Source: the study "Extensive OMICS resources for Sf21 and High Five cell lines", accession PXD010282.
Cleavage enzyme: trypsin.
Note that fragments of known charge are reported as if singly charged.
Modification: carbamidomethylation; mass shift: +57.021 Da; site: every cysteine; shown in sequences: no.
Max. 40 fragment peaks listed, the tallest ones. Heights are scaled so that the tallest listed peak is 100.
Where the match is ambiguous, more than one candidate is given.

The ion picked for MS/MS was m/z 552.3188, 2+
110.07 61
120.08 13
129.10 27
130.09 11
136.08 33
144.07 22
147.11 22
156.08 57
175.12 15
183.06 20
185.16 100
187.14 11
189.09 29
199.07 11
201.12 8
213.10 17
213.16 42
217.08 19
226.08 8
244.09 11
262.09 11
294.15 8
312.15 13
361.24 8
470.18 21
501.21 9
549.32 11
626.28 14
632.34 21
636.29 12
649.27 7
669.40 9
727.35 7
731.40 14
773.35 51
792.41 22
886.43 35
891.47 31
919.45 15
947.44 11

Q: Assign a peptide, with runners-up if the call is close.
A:
- IVVNESTTIK - 99%

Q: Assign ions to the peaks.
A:
- 147.11: y_1
- 361.24: y_3
- 549.32: y_5
- 792.41: y_7
- 891.47: y_8
- 213.16: b_2
- 129.10: y_1-H2O
- 130.09: y_1-NH3
- 185.16: a_2

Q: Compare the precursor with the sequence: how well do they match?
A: The error is -0.3 ppm, given a calculated m/z of 552.3190.

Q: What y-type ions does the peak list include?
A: y1, y3, y5, y7 and y8.